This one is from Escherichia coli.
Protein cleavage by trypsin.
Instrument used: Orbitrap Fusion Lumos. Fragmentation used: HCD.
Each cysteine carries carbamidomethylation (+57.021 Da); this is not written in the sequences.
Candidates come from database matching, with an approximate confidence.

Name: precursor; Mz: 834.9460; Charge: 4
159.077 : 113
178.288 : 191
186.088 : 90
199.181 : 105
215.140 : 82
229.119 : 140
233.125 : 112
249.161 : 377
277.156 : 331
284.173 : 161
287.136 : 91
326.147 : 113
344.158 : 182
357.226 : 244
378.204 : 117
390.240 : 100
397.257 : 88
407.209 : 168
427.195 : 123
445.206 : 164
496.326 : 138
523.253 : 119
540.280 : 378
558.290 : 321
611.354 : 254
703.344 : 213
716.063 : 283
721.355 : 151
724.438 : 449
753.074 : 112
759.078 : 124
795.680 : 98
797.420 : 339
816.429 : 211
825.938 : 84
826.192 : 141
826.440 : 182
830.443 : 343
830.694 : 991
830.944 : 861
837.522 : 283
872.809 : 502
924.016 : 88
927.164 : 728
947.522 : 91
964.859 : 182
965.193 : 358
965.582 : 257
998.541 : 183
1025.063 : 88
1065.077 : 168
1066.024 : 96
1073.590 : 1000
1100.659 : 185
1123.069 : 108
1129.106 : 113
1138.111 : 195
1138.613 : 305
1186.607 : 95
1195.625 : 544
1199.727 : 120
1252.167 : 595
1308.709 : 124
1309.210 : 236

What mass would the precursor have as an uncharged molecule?
From (m/z − 1.00728) × 4 we get 3335.755 Da.

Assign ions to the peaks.
284.173 is y2 +HK; 397.257 is y3 +L; 496.326 is y4 +V; 611.354 is y5 +D; 724.438 is y6 +L; 837.522 is y7 +L; 965.582 is y8 +Q; 924.016 is y16++; 1025.063 is y18++ +TT; 1073.590 is y19++ +P; 716.063 is y19+++; 1138.111 is y20++ +E; 759.078 is y20+++; 1195.625 is y21++ +D; 797.420 is y21+++; 1252.167 is y22++ +L; 1308.709 is y23++ +I; 872.809 is y23+++; 927.164 is y24+++ +Y; 964.859 is y25+++ +L; 998.541 is y26+++ +T; 159.077 is b2 +GT; 344.158 is b4 +GQ; 445.206 is b5 +T; 558.290 is b6 +L; 721.355 is b7 +Y; 947.522 is b9 +IL; 1066.024 is b20++; 1186.607 is b22++ +IQ; 1065.077 is y19-NH3++; 1129.106 is y20-H2O++; 326.147 is b4-H2O; 427.195 is b5-H2O; 540.280 is b6-H2O; 703.344 is b7-H2O; 816.429 is b8-H2O; 830.443 is precursor-H2O++++; 830.694 is precursor-NH3++++; 186.088 is internal GQ; 215.140 is internal TL; 229.119 is internal LD; 249.161 is internal LY-CO; 277.156 is internal LY; 287.136 is internal TGQ; 378.204 is internal TLY; 390.240 is internal LYI; 830.944 is precursor-NH3++++ 13C; 965.193 is y25+++ 13C; 1138.613 is y20++ 13C; 1309.210 is y23++ 13C

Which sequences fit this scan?
GTGQTLYILDEPTTGLHFADIQQLLDVLHK
Match probability: 99%
Runners-up: none found

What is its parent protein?
UvrABC system protein A (uvrA, Q8X5U9), residues 848 to 877.

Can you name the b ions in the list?
b2, b4, b5, b6, b7, b9, b20 and b22.